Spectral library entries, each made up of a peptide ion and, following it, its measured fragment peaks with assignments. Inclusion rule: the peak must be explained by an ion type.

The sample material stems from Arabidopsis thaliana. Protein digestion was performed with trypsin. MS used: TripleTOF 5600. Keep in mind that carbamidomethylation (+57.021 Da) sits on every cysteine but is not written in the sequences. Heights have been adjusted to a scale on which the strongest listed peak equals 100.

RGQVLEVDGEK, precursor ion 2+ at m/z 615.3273
130.087 14 y1-NH3
333.180 47 y3
431.184 9 y4-NH3
441.255 24 b4
547.276 14 y5
554.347 23 b5
655.388 9 a6
683.382 42 b6
880.447 9 b8-NH3
897.475 100 b8
954.485 23 b9
1055.539 14 y10-H2O
1083.549 41 b10
Probability correct: 99%

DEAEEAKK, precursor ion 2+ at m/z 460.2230
129.103 41 y1-H2O
130.087 5 y1-NH3
147.114 9 y1
173.092 9 internal EA-CO
200.140 8 internal AK
201.088 14 internal EA
217.083 53 a2
227.067 19 b2-H2O
241.081 7 internal EE-H2O
245.077 39 b2
257.199 4 y2-H2O
259.094 4 internal EE
275.207 14 y2
312.118 7 internal EAE-H2O
316.113 6 b3
329.182 5 y6-H2O²⁺
330.131 17 internal EAE
338.191 4 y6²⁺
346.246 13 y3
393.705 8 y7-H2O²⁺
401.168 8 internal AEEA
402.713 4 y7²⁺
451.218 3 precursor-H2O²⁺
451.707 3 precursor-NH3²⁺
457.279 7 y4-H2O
475.287 18 y4
574.195 2 b5
586.318 10 y5-H2O
604.329 29 y5
657.354 4 y6-H2O
658.336 1 y6-NH3
675.364 100 y6
786.397 2 y7-H2O
804.403 3 y7
Probability correct: 99%

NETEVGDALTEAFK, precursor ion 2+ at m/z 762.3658
216.102 15 a2
226.082 16 b2-H2O
244.089 39 b2
327.129 29 b3-H2O
330.166 8 internal TEV
365.216 19 y3
456.175 23 b4-H2O
474.178 20 b4
494.262 12 y4
595.316 16 y5
708.386 16 y6
779.434 27 y7
894.453 17 y8
911.425 8 b9-H2O
951.481 100 y9
1050.538 45 y10
1161.580 8 y11-H2O
1179.579 31 y11
1280.636 38 y12
1377.616 8 b13
Probability correct: 99%